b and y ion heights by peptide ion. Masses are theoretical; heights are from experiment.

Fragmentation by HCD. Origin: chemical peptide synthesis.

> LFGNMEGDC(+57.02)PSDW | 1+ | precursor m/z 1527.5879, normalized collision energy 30
1323.498 4 b_12
965.331 7 y_8
864.356 17 b_8
836.288 6 y_7
692.307 13 b_6
664.240 35 y_5
563.265 14 b_5
504.209 100 y_4
432.224 10 b_4
407.156 6 y_3
320.124 15 y_2
318.181 4 b_3
261.160 10 b_2
205.097 11 y_1

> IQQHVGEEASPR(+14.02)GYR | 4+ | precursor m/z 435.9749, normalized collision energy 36
686.342 20 y_12++
617.812 64 y_11++
606.336 2 b_5
568.278 100 y_10++
540.259 3 b_10++
539.767 7 y_9++
507.267 2 b_4
475.246 20 y_8++
457.897 8 y_12+++
410.725 19 y_7++
395.204 7 y_3
375.206 3 y_6++
332.182 1 b_6++
331.690 4 y_5++
242.150 2 b_2
175.119 7 y_1

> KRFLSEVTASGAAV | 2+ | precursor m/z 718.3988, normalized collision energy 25
1247.674 8 b_12
1119.616 4 b_10
1032.584 12 b_9
961.547 4 b_8
860.499 8 b_7
761.430 4 b_6
659.859 100 b_13++
624.341 92 b_12++
588.822 21 b_11++
576.299 4 y_7
560.311 8 b_10++
516.795 4 b_9++
404.214 8 y_5
189.123 12 y_2

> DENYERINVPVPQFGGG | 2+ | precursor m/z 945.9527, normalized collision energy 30
1554.755 4 b_13
1369.722 2 y_13
1329.643 71 b_11
1240.680 1 y_12
1230.575 1 b_10
1133.522 32 b_9
1034.454 9 b_8
920.411 3 b_7
857.452 2 y_9
807.327 4 b_6
758.383 14 y_8
661.330 2 y_7
615.791 2 b_10++
567.265 2 b_9++
562.262 100 y_6
465.209 3 y_5
359.120 2 b_3
337.151 11 y_4
245.077 2 b_2
190.082 3 y_3
133.061 1 y_2

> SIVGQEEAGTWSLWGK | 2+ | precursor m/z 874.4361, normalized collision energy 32
1547.749 10 y_14
1448.680 41 y_13
1391.659 8 y_12
1263.600 34 y_11
1245.575 9 b_12
1134.558 36 y_10
1005.515 43 y_9
934.478 54 y_8
877.457 11 y_7
776.409 30 y_6
590.330 40 y_5
503.298 26 y_4
485.272 4 b_5
390.214 78 y_3
357.213 7 b_4
300.192 18 b_3
204.134 57 y_2
201.123 100 b_2
147.113 13 y_1

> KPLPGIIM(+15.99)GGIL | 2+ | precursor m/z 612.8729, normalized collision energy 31
1093.644 27 b_11
999.591 1 y_10
980.560 100 b_10
923.538 10 b_9
886.507 12 y_9
866.517 20 b_8
719.481 31 b_7
619.348 3 y_6
606.397 24 b_6
547.326 28 b_11++
506.264 4 y_5
493.313 4 b_5
490.784 69 b_10++
462.273 18 b_9++
436.292 3 b_4
433.762 10 b_8++
360.244 2 b_7++
359.229 1 y_4
339.239 45 b_3
245.186 18 y_2
226.155 13 b_2
132.102 25 y_1